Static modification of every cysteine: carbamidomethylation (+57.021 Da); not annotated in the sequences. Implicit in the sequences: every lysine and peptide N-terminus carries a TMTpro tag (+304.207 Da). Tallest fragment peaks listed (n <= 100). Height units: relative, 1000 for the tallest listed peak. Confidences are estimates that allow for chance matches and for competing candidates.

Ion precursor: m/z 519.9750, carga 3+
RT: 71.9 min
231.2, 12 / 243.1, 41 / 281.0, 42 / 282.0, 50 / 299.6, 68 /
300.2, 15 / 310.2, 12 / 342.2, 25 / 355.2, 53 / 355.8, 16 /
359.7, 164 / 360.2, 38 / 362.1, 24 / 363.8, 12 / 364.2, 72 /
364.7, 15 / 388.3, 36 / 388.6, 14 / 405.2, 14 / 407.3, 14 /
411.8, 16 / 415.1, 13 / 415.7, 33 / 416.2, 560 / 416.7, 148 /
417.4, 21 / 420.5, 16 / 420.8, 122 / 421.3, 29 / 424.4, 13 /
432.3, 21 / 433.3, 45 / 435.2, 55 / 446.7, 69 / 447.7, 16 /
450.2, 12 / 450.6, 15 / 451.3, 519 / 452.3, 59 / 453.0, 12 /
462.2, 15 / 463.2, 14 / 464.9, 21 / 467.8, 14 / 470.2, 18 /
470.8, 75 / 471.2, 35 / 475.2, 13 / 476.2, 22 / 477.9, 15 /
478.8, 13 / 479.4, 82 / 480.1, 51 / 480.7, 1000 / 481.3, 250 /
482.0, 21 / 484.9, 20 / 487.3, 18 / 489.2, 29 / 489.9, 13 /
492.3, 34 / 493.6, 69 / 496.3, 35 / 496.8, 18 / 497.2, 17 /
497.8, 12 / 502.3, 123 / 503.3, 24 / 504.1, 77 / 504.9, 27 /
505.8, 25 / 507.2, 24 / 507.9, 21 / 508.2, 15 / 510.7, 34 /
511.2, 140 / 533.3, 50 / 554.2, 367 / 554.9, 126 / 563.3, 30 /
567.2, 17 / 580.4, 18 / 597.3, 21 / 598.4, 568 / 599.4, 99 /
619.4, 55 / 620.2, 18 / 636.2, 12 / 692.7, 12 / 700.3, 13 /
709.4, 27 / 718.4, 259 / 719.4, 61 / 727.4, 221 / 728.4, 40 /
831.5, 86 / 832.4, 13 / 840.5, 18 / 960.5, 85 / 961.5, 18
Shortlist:
  GEQVLEFK (99%)
Modified residues: only the fixed ones; Calculated mass: 1556.9059 Da; Bond coverage: 5 of 7; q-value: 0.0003; Source protein: Glycogen debranching enzyme (KY5_6311c, A0A291QHX7); Position in protein: 243-250; Species: Streptomyces formicae; Precursor neutral mass: 1556.903 Da; Residues the ladder does not order: G1-Q3
Peaks accounted for: b6 2+ at 480.7, y2 at 598.4, b5 2+ at 416.2, y1 at 451.3, b7 2+ at 554.2, b4 at 718.4, y3 at 727.4, b4 2+ at 359.7, y4 2+ at 420.8, y2 13C at 599.4, b5 at 831.5, b6 at 960.5, b4 13C at 719.4, y1 13C at 452.3, b3 at 619.4, y3 13C at 728.4, y3-H2O at 709.4, b6 13C at 961.5, b3 13C at 620.2, b5 13C at 832.4

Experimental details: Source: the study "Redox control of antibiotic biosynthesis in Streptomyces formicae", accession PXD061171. In terms of species, the sample is from Streptomyces formicae. Experimental condition: material: whole-cell biomass; medium: SFM agar; time: 5 days growth. Protein cleavage by trypsin. How were the spectra acquired? On Orbitrap Eclipse, using CID. Fragment masses are of low resolution, good to about 0.5 m/z.